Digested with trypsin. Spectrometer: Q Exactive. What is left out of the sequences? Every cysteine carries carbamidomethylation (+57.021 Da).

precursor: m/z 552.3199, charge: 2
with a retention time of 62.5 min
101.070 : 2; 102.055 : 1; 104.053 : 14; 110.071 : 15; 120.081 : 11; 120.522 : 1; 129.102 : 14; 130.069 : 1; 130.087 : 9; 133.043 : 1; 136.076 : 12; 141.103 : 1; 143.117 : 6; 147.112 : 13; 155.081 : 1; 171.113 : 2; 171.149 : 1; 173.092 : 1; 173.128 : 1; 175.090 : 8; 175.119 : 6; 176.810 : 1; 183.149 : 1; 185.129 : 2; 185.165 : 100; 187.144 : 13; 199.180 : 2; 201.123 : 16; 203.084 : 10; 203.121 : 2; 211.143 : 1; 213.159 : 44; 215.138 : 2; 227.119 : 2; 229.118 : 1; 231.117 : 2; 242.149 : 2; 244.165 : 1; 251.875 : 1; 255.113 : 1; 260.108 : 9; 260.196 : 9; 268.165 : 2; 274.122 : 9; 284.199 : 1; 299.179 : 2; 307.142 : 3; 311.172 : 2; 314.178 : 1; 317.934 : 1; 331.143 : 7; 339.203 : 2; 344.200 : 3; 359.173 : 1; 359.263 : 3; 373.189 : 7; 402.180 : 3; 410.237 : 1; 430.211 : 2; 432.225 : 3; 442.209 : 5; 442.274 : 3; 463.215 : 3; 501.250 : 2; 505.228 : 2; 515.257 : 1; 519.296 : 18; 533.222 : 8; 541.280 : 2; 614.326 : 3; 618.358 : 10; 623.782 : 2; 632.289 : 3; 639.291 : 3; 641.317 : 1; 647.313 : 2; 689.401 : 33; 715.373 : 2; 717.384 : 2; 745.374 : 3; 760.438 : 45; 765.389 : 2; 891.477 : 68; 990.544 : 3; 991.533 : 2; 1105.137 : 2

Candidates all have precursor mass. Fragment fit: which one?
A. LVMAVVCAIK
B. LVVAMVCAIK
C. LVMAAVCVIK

It is C, LVMAAVCVIK. Matched b and y ions per candidate: 8 for A, 5 for B and 12 for C.

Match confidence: 99%
Identified fragments: 147.112: y1 | 260.196: y2 | 359.263: y3 | 519.296: y4 | 618.358: y5 | 689.401: y6 | 760.438: y7 | 891.477: y8 | 990.544: y9 | 213.159: b2 | 344.200: b3 | 745.374: b7 | 129.102: y1-H2O | 130.087: y1-NH3 | 185.165: a2 | 143.117: internal AV-CO | 171.113: internal AV | 175.090: internal MA-CO | 203.084: internal MA | 203.121: internal VM-CO | 231.117: internal VM | 242.149: internal AAV | 260.108: internal VC | 274.122: internal MAA | 331.143: internal AVC | 359.173: internal VCV | 373.189: internal CVI | 402.180: internal AAVC | 430.211: internal AVCV | 104.053: imm M | 133.043: imm C(cam)